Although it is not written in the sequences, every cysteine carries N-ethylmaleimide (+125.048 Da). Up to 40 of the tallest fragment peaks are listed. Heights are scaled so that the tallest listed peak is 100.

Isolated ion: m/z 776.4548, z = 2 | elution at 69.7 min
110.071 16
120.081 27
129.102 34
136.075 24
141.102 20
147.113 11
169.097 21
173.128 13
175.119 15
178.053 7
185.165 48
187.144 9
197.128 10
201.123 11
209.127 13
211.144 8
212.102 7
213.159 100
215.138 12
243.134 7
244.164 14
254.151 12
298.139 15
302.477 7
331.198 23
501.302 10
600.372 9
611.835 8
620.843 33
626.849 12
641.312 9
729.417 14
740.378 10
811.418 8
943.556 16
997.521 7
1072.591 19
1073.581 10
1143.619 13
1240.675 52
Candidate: VLVPAETLEVAVSPK
Estimated confidence: 0.99
Mods: none; Formula: C71H122N16O22; Calculated mass: 1550.8920 Da; Intensity explained: 71%; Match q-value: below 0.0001; Protein's organism: Rattus norvegicus; Measured neutral mass: 1550.895 Da; Residues whose order the peaks leave open: V1-L2, T7-L8, A11-V12
Assigned peaks:
mz,ion
129.102,y1-H2O
141.102,PA-CO internal
147.113,y1
169.097,PA internal
185.165,a2
187.144,TL-CO internal
197.128,VP internal
213.159,b2
215.138,TL internal
243.134,LE internal
244.164,y2
298.139,PAE internal
331.198,y3
501.302,y5
600.372,y6
611.835,y12-H2O^2+
620.843,y12^2+
641.312,PAETLE internal
729.417,y7
943.556,y9
1072.591,y10
1143.619,y11
1240.675,y12

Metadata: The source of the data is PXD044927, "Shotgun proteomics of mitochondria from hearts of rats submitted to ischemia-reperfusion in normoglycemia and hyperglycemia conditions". Species of origin: Rattus norvegicus. Recorded for this sample: material: cardiac mitochondria; treatment: ex vivo ischemia-reperfusion; medium: hyperglycemic Krebs-Henseleit buffer. enzyme=trypsin. The instrument was Q Exactive HF.